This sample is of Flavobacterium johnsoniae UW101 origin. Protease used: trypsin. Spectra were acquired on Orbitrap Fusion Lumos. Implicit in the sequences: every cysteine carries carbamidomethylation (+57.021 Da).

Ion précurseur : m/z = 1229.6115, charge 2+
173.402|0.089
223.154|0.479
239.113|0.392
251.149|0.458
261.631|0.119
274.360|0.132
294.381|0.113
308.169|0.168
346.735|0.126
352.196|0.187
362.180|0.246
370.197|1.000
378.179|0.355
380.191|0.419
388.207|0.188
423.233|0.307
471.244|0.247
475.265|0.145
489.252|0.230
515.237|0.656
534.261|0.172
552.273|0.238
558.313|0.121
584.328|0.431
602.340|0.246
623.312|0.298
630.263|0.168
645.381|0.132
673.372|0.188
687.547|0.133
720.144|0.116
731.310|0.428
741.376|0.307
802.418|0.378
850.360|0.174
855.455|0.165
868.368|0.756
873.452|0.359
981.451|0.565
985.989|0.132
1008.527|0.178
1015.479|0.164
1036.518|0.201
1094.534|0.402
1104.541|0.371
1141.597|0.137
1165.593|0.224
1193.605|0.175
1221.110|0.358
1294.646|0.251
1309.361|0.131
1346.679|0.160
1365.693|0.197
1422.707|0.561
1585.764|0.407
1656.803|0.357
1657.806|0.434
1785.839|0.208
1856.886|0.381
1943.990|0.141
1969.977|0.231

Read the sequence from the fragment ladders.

Precursor m/z = 1229.6115, charge = 2+, neutral mass = 2457.208 Da.

y-ion ladder, read starting at the C-terminus, from H2O plus a proton (19.018):
y 378.179: +359.161 = residues left unassigned
y 515.237: +137.058 = H
y 630.263: +115.026 = D
y 731.310: +101.047 = T
y 868.368: +137.058 = H
y 981.451: +113.083 = L/I
y 1094.534: +113.083 = L/I
y 1193.605: +99.071 = V
y 1294.646: +101.041 = T
y 1365.693: +71.047 = A
y 1422.707: +57.014 = G
y 1585.764: +163.057 = Y
y 1656.803: +71.039 = A
y 1785.839: +129.036 = E
y 1856.886: +71.047 = A
y 1969.977: +113.091 = L/I
Taking the last y ion from MH+ leaves 488.24 = residues left unassigned

Series: b; read from: N-terminus; start: a proton (1.007):
b2 251.149: +250.142 = possibly H + L/I (order not shown)
b3 388.207: +137.058 = H
b4 489.252: +101.045 = T
b5 602.340: +113.088 = L/I
b6 673.372: +71.032 = A
b7 802.418: +129.046 = E
b8 873.452: +71.034 = A
b9 1036.518: +163.066 = Y
b 1943.990: +907.472 = residues left unassigned

Result: <250.142>HTLAEAYGATVLLHTDH<359.161>, incomplete where a mass is shown. Any L could be I.

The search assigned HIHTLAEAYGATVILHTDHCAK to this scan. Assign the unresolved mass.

250.142 = HI (calculated 250.143)
359.161 = C(+57.02)AK (calculated 359.163)
Whole peptide: calculated 2457.222 Da, measured 2457.208.

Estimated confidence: 0.99
Fragment annotation: a2 223.154 | internal HT 239.113 | b2 251.149 | internal IHT 352.196 | b3-H2O 370.197 | y3 378.179 | b3 388.207 | internal HTLA 423.233 | b4-H2O 471.244 | b4 489.252 | y4 515.237 | b5-H2O 584.328 | b5 602.340 | y5 630.263 | a6 645.381 | b6 673.372 | y6 731.310 | b7 802.418 | y7-H2O 850.360 | y7 868.368 | b8 873.452 | y8 981.451 | a9 1008.527 | b9 1036.518 | y9 1094.534 | y20^2 1104.541 | y10 1193.605 | y11 1294.646 | b13-H2O 1346.679 | y12 1365.693 | y13 1422.707 | y14 1585.764 | y15 1656.803 | y15 iso1 1657.806 | y16 1785.839 | y17 1856.886 | b18 1943.990 | y18 1969.977